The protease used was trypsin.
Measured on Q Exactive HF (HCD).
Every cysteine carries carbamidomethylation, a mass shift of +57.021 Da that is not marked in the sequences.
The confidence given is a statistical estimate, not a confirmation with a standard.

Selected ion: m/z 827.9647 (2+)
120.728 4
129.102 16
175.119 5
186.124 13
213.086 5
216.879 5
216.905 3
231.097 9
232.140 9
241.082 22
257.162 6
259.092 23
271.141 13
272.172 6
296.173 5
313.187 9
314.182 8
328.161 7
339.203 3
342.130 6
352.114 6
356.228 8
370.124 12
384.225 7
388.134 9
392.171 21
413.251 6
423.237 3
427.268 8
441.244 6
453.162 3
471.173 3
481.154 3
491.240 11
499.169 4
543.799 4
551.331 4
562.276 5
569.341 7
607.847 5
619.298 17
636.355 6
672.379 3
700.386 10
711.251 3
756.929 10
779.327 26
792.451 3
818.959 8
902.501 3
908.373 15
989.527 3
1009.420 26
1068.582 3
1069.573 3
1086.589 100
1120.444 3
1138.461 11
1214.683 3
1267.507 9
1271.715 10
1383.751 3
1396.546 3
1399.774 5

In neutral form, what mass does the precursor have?
1653.915 Da, calculated as (m/z − 1.00728) × 2.

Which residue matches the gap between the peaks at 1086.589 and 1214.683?
Here the gap is 128.094, a match for lysine (K) with its residue mass of 128.095.

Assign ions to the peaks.
175.119: y1
257.162: AGK internal
272.172: y2
313.187: b4
314.182: GAGK internal
356.228: a5
384.225: b5
413.251: a6
423.237: b6-H2O
441.244: b6
543.799: y11 2+
551.331: b7-H2O
569.341: b7
607.847: y12 2+
636.355: y13 2+
700.386: y15 2+
756.929: y16 2+
792.451: y17 2+
818.959: precursor-H2O 2+
902.501: y9
1068.582: y11-H2O
1069.573: y11-NH3
1086.589: y11
1214.683: y12
1271.715: y13
1383.751: b16
1399.774: y15

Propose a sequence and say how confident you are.
AAIGAGKPSGSISTGKPR
ID confidence: 0.99
Other contenders: none
Probably co-isolated: EEEEETECGAVCGR (2+), giving y2 232.140, b2 259.092, b3 388.134, y3 392.171, y4 491.240, y5 562.276, y6 619.298, y7 779.327, y8 908.373, y9 1009.420, y10 1138.461, y11 1267.507, y12 1396.546